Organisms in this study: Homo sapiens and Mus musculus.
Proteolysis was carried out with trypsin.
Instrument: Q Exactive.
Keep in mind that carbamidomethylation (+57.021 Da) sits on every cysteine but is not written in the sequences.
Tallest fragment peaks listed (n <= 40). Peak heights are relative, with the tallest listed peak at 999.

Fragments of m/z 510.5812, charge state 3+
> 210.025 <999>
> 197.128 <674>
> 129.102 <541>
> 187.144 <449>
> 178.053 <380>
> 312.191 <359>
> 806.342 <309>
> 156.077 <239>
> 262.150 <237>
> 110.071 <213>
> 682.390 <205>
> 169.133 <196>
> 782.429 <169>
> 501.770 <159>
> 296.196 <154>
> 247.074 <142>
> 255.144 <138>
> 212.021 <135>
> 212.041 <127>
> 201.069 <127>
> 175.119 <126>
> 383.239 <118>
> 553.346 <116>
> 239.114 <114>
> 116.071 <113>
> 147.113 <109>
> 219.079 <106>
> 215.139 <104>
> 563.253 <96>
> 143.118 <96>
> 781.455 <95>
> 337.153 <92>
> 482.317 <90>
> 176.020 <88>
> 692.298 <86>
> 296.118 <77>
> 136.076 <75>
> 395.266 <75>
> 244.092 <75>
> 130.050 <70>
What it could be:
1. MDSTANEVEAVKVH	secure, 99%
Modifications: none | Theoretical neutral mass: 1528.7192 Da | Precursor error: +1.7 ppm | Bond coverage: 7 of 13 | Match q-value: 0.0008 | Cleavage: one end was not made by the enzyme
Fragment assignments:
> 210.025 <999> <?>
> 197.128 <674> <?>
> 129.102 <541> <?>
> 187.144 <449> <?>
> 178.053 <380> <?>
> 312.191 <359> <?>
> 806.342 <309> <?>
> 156.077 <239> <y1>
> 262.150 <237> <?>
> 110.071 <213> <Imm-H>
> 682.390 <205> <y6>
> 169.133 <196> <?>
> 782.429 <169> <?>
> 501.770 <159> <?>
> 296.196 <154> <?>
> 247.074 <142> <b2>
> 255.144 <138> <y2>
> 212.021 <135> <?>
> 212.041 <127> <?>
> 201.069 <127> <?>
> 175.119 <126> <?>
> 383.239 <118> <y3>
> 553.346 <116> <y5>
> 239.114 <114> <?>
> 116.071 <113> <?>
> 147.113 <109> <?>
> 219.079 <106> <a2>
> 215.139 <104> <?>
> 563.253 <96> <?>
> 143.118 <96> <?>
> 781.455 <95> <y7>
> 337.153 <92> <?>
> 482.317 <90> <?>
> 176.020 <88> <?>
> 692.298 <86> <?>
> 296.118 <77> <?>
> 136.076 <75> <?>
> 395.266 <75> <?>
> 244.092 <75> <?>
> 130.050 <70> <?>